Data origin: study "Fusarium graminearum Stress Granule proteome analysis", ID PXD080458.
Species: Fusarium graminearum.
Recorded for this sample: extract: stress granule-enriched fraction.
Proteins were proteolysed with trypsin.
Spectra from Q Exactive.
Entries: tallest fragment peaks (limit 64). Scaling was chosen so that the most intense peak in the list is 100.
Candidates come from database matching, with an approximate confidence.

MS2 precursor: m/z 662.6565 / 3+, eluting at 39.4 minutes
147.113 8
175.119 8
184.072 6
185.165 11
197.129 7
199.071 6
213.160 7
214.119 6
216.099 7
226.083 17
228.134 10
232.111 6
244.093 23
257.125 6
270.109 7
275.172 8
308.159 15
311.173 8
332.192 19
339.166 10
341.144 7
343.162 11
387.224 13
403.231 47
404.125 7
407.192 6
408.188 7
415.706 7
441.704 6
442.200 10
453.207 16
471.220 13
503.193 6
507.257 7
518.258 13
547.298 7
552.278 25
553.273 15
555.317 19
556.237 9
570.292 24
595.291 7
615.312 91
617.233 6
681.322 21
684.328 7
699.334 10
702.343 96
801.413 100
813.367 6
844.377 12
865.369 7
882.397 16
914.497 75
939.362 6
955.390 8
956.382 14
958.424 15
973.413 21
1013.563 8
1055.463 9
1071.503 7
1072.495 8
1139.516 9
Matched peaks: 147.113 = y1 +K, 275.172 = y3 +GA, 332.192 = y4 +G, 403.231 = y5 +A, 518.258 = y6 +D, 615.312 = y7 +P, 308.159 = y7++, 702.343 = y8 +S, 801.413 = y9 +V, 914.497 = y10 +I, 1013.563 = y11 +V, 244.093 = b2 +EN, 471.220 = b4 +LN, 570.292 = b5 +V, 699.334 = b6 +E, 813.367 = b7 +N, 973.413 = b8 +C(+57.02), 684.328 = y8-H2O, 343.162 = y8-NH3++, 226.083 = b2-H2O, 339.166 = b3-H2O, 453.207 = b4-H2O, 552.278 = b5-H2O, 681.322 = b6-H2O, 955.390 = b8-H2O, 956.382 = b8-NH3, 216.099 = a2, 185.165 = VI-CO internal, 213.160 = VI internal, 214.119 = NV internal, 228.134 = NL internal, 257.125 = AGGA internal, 341.144 = PDAG internal, 404.125 = ENC(+57.02) internal, 503.193 = VENC(+57.02) internal
Proposed peptide: ENLNVENC(+57.02)VIVSPDAGGAK (prob. 99%)
Modified residues: carbamidomethylation on C8
Theoretical neutral mass: 1984.9524 Da
Mass error: -2.4 ppm
Share of listed intensity explained: 75%
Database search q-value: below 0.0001
Protein: ribose-phosphate diphosphokinase (FUG_LOCUS89529, A0A2H3GYN4)
Position in protein: 163-181
Protein's organism: Gibberella zeae
Precursor neutral mass: 1984.948 Da
Stretches of unproven order: E1-N2, L3-N4, G17-A18